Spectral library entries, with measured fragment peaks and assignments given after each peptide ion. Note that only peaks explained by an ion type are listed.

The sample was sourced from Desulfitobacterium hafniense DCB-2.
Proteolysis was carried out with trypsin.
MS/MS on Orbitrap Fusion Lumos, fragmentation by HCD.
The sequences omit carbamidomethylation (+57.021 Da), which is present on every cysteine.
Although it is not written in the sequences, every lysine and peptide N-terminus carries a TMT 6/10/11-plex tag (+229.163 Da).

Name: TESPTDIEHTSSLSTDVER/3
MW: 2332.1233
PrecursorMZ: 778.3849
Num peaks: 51
102.055 2 Imm-E
110.072 51 Imm-H
158.093 3 y1-NH3
175.120 23 y1
201.124 5 int SL
221.104 8 int HT-H2O
230.171 11 cleaved tag
239.115 8 int HT
249.099 5 int EH-H2O
267.110 9 int EH
286.105 2 int STD-H2O
287.136 4 y2-NH3
296.125 5 int ESP-H2O
303.224 3 a1
304.115 3 int STD
304.163 3 y2
314.136 7 int ESP
331.220 6 b1
403.232 29 y3
432.268 4 a2
460.263 20 b2
518.259 3 y4
519.301 6 a3
529.285 5 b3-H2O
547.296 37 b3
607.297 4 y11-H2O^2
619.307 3 y5
620.310 5 b9^2
706.340 11 y6
717.401 3 a5
727.386 3 b5-H2O
745.397 7 b5
819.424 7 y7
842.414 5 b6-H2O
860.424 100 b6
906.456 13 y8
945.514 2 a7
973.509 17 b7
975.479 3 y9-H2O
993.489 34 y9
1074.557 6 a8
1076.527 5 y10-H2O
1094.537 34 y10
1102.551 33 b8
1213.585 3 y11-H2O
1214.586 4 y11-H2O 13C
1231.596 9 y11
1342.628 2 y12-H2O
1343.630 2 y12-H2O 13C
1360.639 3 y12
1361.641 4 y12 13C
Probability correct: 0.99

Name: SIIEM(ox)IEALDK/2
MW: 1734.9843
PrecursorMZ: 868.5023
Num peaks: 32
199.181 3 int II-CO
227.176 3 int II
230.171 100 cleaved tag
243.135 4 int IE
289.208 20 a1
317.203 70 b1
376.277 82 y1
402.293 40 a2
412.277 8 b2-H2O
430.288 66 b2
491.304 21 y2
515.377 19 a3
543.372 43 b3
604.389 17 y3
644.420 17 a4
672.415 66 b4
675.426 29 y4
755.452 38 b5-CH4SO
786.458 5 y5-H2O
804.468 20 y5
819.450 7 b5
836.502 45 precursor-CH4SO^2
917.553 14 y6
997.579 28 b7-CH4SO
1000.589 20 y7-CH4SO
1061.577 5 b7
1068.616 19 b8-CH4SO
1129.632 17 y8-CH4SO
1181.699 6 b9-CH4SO
1242.716 12 y9-CH4SO
1296.726 12 b10-CH4SO
1355.800 5 y10-CH4SO
Probability correct: 0.99

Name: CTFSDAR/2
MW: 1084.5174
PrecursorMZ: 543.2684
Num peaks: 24
112.087 3 Imm-R-NH3
120.081 5 Imm-F
157.109 1 y1-H2O
158.093 11 y1-NH3
175.120 24 y1
229.130 9 y2-NH3
230.171 25 cleaved tag
246.157 100 y2
344.158 1 y3-NH3
361.185 1 y3
362.207 8 a1
390.203 12 b1
463.256 3 a2
491.251 11 b2
595.286 2 y5
610.324 4 a3
638.319 7 b3
696.333 4 y6
697.356 2 a4
707.340 2 b4-H2O
725.351 6 b4
822.367 3 b5-H2O
840.378 48 b5
911.418 1 b6
Probability correct: 0.99

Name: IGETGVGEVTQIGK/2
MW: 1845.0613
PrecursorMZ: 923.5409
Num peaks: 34
230.171 100 cleaved tag
286.141 6 int VGE
315.260 15 a1
343.256 21 b1
376.277 18 y1
400.277 9 b2
433.299 25 y2
501.325 11 a3
529.320 20 b3
546.384 12 y3
602.370 4 a4
630.369 9 b4
656.431 3 y4-H2O
657.416 5 y4-NH3
659.391 3 y11^2
674.442 13 y4
687.389 29 b5
758.463 11 y5-NH3
775.491 15 y5
786.460 13 b6
843.479 13 b7
874.555 8 y6
914.531 6 precursor-H2O^2
944.528 12 a8
972.522 40 b8
1043.602 7 y8-NH3
1060.623 12 y8
1071.592 14 b9
1154.628 5 b10-H2O
1172.636 7 b10
1216.718 7 y10
1300.698 11 b11
1317.766 4 y11
1503.827 7 y13
Probability correct: 0.99

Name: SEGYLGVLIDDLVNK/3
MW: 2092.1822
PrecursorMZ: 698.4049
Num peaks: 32
136.076 4 Imm-Y
199.181 12 int LI-CO
201.124 3 int ID-CO
227.176 8 int LI
229.119 4 int ID
230.170 36 cleaved tag
317.202 2 b1
342.203 4 int LID
344.146 12 int IDD
359.250 2 y1-NH3
376.277 26 y1
418.249 2 a2
446.246 7 b2
457.231 7 int LIDD
473.293 6 y2-NH3
490.320 69 y2
503.268 10 b3
572.363 3 y3-NH3
589.389 36 y3
638.336 10 a4
666.331 32 b4
702.473 9 y4
751.421 4 a5
779.416 13 b5
817.501 8 y5
836.437 100 b6
907.511 14 a7
932.527 19 y6
935.506 70 b7
1045.614 7 y7
1048.591 27 b8
1391.725 6 b11
Probability correct: 0.99

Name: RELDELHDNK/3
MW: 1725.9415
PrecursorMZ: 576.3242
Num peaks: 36
110.072 95 Imm-H
230.171 62 cleaved tag
251.151 10 int LH
253.094 21 int HD
258.161 6 b2^2
371.707 43 y4^2
372.217 59 b4^2
376.278 63 y1
386.273 7 b1
436.740 38 b5^2
473.295 11 y2-NH3
490.321 86 y2
493.281 9 b6^2
498.290 7 b2-NH3
515.316 4 b2
561.811 6 b7^2
562.312 8 b7^2 13C
570.320 4 precursor-H2O^3
570.654 13 precursor-NH3^3
570.983 19 precursor-NH3^3 13C
587.339 5 y3-H2O
588.321 5 y3-NH3
605.349 100 y3
611.374 4 b3-NH3
619.325 19 b8^2
619.827 24 b8^2 13C
726.402 23 b4-NH3
742.408 21 y4
743.427 66 b4
844.477 14 a5
855.445 25 b5-NH3
872.472 53 b5
957.561 21 a6
968.530 14 b6-NH3
984.537 6 y6
985.554 28 b6
Probability correct: 0.99